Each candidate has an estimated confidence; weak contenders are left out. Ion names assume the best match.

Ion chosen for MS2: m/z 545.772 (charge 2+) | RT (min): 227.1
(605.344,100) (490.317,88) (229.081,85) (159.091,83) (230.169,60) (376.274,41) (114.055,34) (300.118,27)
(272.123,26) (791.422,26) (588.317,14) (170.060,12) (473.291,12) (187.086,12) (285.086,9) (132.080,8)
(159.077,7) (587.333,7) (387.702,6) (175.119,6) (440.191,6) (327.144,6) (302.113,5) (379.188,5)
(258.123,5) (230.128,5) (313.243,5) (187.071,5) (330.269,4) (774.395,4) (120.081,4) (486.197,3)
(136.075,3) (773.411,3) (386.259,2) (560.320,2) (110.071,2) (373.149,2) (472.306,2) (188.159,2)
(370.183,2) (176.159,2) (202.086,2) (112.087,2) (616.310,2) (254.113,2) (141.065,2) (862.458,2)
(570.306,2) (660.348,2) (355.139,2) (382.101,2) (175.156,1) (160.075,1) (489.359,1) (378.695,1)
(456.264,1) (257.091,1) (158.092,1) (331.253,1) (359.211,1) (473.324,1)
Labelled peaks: 114.055 [b1] | 159.077 [int(DA-CO)] | 159.091 [immonium W] | 187.071 [int(DA)] | 229.081 [b2] | 230.128 [int(AW-CO)] | 230.169 [tag ion] | 258.123 [int(AW)] | 272.123 [a3] | 300.118 [b3] | 302.113 [int(WD)] | 373.149 [int(DAW)] | 376.274 [y1] | 387.702 [y4-NH3 2+] | 472.306 [y2-H2O] | 473.291 [y2-NH3] | 486.197 [b4] | 490.317 [y2] | 587.333 [y3-H2O] | 588.317 [y3-NH3] | 605.344 [y3] | 773.411 [y4-H2O] | 774.395 [y4-NH3] | 791.422 [y4] | 862.458 [y5]
Possible peptides:
1. [+42.0106]-ADAWDNK[+229.1629]	99%
Formula: C45[13C]4H72N11[15N]O16
Backbone bonds with an ion: 6 of 6
From protein: Ubiquitin-fold modifier-conjugating enzyme 1 (CHLRE_02g142350v5, A8J0Q5)
Protein's organism: Chlamydomonas reinhardtii

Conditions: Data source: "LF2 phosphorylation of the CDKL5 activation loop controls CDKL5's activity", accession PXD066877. Species sampled: Chlamydomonas reinhardtii. Sample conditions: method: TMT 6-plex, Q Exactive Plus. Proteins were proteolysed with trypsin. Which fragmentation method? HCD.